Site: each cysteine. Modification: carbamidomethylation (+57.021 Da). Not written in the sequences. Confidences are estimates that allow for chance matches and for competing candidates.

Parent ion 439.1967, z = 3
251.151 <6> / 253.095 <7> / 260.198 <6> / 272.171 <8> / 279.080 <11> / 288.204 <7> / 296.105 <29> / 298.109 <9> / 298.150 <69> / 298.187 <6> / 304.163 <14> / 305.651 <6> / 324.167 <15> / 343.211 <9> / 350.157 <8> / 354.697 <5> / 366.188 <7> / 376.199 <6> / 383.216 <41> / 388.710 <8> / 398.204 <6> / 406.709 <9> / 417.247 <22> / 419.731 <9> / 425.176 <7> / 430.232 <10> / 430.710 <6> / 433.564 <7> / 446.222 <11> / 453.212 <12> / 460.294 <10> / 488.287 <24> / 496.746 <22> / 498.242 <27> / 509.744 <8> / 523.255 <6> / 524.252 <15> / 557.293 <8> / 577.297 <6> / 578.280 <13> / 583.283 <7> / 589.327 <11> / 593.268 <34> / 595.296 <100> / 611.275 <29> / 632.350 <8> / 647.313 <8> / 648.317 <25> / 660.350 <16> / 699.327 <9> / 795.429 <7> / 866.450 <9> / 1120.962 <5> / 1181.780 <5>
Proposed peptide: CYTDKCAIER (prob. 99%)
Modifications: only the fixed ones
Theoretical neutral mass: 1314.5697 Da
Share of listed intensity explained: 21%
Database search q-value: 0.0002
Taxon: Myxococcus xanthus
Annotated peaks:
251.151 <6> ? / 253.095 <7> ? / 260.198 <6> ? / 272.171 <8> ? / 279.080 <11> ? / 288.204 <7> ? / 296.105 <29> a2 / 298.109 <9> ? / 298.150 <69> ? / 298.187 <6> ? / 304.163 <14> y2 / 305.651 <6> ? / 324.167 <15> ? / 343.211 <9> ? / 350.157 <8> ? / 354.697 <5> ? / 366.188 <7> ? / 376.199 <6> ? / 383.216 <41> ? / 388.710 <8> y6 2+ / 398.204 <6> ? / 406.709 <9> ? / 417.247 <22> y3 / 419.731 <9> ? / 425.176 <7> ? / 430.232 <10> ? / 430.710 <6> ? / 433.564 <7> ? / 446.222 <11> y7 2+ / 453.212 <12> ? / 460.294 <10> ? / 488.287 <24> y4 / 496.746 <22> y8 2+ / 498.242 <27> ? / 509.744 <8> ? / 523.255 <6> ? / 524.252 <15> ? / 557.293 <8> ? / 577.297 <6> ? / 578.280 <13> y9 2+ / 583.283 <7> ? / 589.327 <11> ? / 593.268 <34> ? / 595.296 <100> ? / 611.275 <29> ? / 632.350 <8> ? / 647.313 <8> ? / 648.317 <25> y5 / 660.350 <16> ? / 699.327 <9> ? / 795.429 <7> ? / 866.450 <9> ? / 1120.962 <5> ? / 1181.780 <5> ?

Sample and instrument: Species of origin: Myxococcus xanthus DK 1622. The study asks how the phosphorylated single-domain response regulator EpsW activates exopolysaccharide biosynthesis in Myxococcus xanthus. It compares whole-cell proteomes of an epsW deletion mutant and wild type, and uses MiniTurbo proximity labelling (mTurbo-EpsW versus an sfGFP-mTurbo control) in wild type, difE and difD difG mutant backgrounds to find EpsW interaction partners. Conditions of this sample: strain: DK1622 background; material: cells. Protease for the digest: trypsin. Setup: Orbitrap Exploris 480, HCD.